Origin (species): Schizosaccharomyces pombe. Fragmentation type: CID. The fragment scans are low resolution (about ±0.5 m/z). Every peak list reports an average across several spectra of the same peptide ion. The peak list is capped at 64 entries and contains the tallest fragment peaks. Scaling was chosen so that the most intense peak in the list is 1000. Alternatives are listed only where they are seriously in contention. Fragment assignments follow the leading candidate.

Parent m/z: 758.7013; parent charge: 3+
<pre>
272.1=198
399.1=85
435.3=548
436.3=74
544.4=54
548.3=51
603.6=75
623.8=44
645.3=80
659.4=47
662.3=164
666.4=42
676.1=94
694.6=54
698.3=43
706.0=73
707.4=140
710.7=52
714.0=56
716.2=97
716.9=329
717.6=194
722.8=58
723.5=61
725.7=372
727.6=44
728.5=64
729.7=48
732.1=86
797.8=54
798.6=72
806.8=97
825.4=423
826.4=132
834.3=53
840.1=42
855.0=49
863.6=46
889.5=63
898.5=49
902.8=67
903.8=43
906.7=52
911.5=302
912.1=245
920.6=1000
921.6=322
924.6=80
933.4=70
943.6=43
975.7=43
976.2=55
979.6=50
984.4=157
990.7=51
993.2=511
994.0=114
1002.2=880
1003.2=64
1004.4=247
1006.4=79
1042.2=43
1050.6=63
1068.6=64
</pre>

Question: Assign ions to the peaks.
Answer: 272.1 y(2), 435.3 y(3), 548.3 y(4), 662.3 y(5), 825.4 y(6), 924.6 y(7), 1068.6 y(9), 834.3 b(7), 933.4 b(8), 676.1 b(13)++, 725.7 b(14)++, 806.8 b(15)++, 920.6 b(17)++, 1002.2 b(18)++, 645.3 y(5)-NH3, 716.2 b(14)-H2O++, 911.5 b(17)-H2O++, 993.2 b(18)-H2O++, 436.3 y(3) isotope, 826.4 y(6) isotope

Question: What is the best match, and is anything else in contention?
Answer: {"M(ox)NKPSM(ox)IVGTDGSVYNLYPR": "99%"}

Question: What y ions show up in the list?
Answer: y2, y3, y4, y5, y6, y7 and y9.

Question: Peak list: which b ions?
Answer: b7, b8, b13, b14, b15, b17 and b18.

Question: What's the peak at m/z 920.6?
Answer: What appears at m/z 920.6 is b(17)++, namely the first 17 residues (MNKPSMIVGTDGSVYNL), charge 2+.